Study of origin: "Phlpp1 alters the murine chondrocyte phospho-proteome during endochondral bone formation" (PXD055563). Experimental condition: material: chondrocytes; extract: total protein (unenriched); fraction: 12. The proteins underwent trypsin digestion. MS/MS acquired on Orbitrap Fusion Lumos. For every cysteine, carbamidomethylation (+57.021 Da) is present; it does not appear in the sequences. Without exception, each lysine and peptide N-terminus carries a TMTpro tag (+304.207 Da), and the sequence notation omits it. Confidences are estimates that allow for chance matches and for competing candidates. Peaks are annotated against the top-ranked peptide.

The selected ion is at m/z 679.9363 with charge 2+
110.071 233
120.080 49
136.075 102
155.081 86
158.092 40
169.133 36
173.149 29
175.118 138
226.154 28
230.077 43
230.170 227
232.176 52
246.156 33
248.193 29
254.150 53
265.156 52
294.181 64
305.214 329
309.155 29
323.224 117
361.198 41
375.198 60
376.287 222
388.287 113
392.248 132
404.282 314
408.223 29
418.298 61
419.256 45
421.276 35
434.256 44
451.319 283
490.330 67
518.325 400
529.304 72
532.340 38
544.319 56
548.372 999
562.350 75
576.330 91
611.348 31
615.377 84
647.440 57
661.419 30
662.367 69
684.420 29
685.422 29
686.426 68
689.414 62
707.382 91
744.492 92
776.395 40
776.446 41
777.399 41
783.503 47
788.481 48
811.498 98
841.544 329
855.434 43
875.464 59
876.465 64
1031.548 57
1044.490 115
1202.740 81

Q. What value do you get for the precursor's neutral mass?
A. The m/z less the proton mass (1.00728), all multiplied by 2, is 1357.858 Da.

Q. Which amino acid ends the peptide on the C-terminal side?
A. Lysine, i.e. K.

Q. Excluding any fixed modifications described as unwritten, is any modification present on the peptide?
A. Nope.

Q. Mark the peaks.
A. y1 +K at 451.319, y2 +P at 548.372, y3 +V at 647.440, y4 +P at 744.492, y5 +P at 841.544, y5++ at 421.276, b1 +V at 404.282, b2 +N at 518.325, b3 +P at 615.377, b5 +PV at 811.498, a1 at 376.287, a2 at 490.330, a5 at 783.503, internal PPV at 294.181, internal NPP at 309.155, internal NPPV at 408.223, intact tag at 305.214

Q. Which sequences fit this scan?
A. VNPPVPK
Match confidence: 99%